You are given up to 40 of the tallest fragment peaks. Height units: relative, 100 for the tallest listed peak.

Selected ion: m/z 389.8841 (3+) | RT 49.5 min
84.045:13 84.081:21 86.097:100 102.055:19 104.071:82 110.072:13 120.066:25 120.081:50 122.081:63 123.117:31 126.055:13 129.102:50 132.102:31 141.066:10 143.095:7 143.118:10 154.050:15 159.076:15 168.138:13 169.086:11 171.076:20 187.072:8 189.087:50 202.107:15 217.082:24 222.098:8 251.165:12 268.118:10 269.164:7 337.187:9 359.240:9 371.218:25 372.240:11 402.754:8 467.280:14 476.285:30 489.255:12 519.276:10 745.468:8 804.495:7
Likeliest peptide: SEFSKRLLST
Certainty: 0.90
Also possible: none close
Mods: none
Chemical formula: C51H86N14O17
Error: +0.8 ppm
Matched intensity: 42%
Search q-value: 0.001
Neutral mass: 1166.630 Da
Matched peaks:
84.045,E-H2O immonium
84.081,K-NH3 immonium
86.097,L/I immonium
102.055,y1-H2O
120.066,y1
120.081,F immonium
189.087,a2
217.082,b2
359.240,y6++
402.754,y7++
467.280,y8-H2O++
476.285,y8++
804.495,y7

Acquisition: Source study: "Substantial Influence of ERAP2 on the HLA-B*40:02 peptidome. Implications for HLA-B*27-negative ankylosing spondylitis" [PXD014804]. Taxonomy: Homo sapiens. Recorded for this sample: strain: HMy2.C1R transfected with HLA-B*40:02; material: B lymphoblastoid cells; extract: HLA class I-bound peptides (W6/32 immunoaffinity, acid elution). These peptides were analyzed without prior protease digestion. MS instrument: Q Exactive | fragmentation: HCD.